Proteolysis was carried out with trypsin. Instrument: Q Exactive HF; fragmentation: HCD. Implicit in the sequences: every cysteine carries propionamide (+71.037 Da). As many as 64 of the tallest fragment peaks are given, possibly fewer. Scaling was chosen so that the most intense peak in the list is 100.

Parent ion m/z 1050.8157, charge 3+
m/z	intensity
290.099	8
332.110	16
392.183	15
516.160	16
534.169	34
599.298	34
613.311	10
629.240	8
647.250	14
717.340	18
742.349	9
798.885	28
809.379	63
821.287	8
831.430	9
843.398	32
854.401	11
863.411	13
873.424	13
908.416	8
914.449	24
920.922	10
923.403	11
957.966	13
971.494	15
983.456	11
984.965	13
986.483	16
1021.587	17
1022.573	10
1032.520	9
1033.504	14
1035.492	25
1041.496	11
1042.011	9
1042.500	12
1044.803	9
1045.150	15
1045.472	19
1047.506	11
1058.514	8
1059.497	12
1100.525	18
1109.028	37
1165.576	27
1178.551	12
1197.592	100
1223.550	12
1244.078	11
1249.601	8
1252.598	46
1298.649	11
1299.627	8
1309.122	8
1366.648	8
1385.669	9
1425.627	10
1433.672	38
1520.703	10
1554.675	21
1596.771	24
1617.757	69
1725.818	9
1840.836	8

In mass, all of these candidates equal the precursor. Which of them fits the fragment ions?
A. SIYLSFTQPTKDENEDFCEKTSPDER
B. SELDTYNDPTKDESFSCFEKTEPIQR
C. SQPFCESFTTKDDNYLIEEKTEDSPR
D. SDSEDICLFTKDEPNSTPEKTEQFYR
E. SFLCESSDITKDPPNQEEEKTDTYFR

The peptide is SDSEDICLFTKDEPNSTPEKTEQFYR (D). Series b and y, matched ions: 1 for A, 1 for B, 0 for C, 28 for D and 1 for E.

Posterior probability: 99%
Matched peaks: b3 (290.099); internal DSE (332.110); b5-H2O (516.160); b5 (534.169); y9 2+ (599.298); y4 (613.311); b6-H2O (629.240); b6 (647.250); y5 (742.349); y13 2+ (798.885); b7 (821.287); y6 (843.398); y14-H2O 2+ (854.401); y14 2+ (863.411); y15 2+ (920.922); y7 (971.494); y24 3+ (983.456); y16 2+ (984.965); y17 2+ (1035.492); precursor-H2O 3+ (1044.803); precursor-NH3 3+ (1045.150); y8 (1100.525); y18 2+ (1109.028); y19 2+ (1165.576); y9 (1197.592); y20-NH3 2+ (1244.078); y20 2+ (1252.598); y10 (1298.649); y21 2+ (1309.122); y22 2+ (1366.648); y11 (1385.669); b12 (1425.627); b13 (1554.675); y13 (1596.771); y14 (1725.818); y15 (1840.836)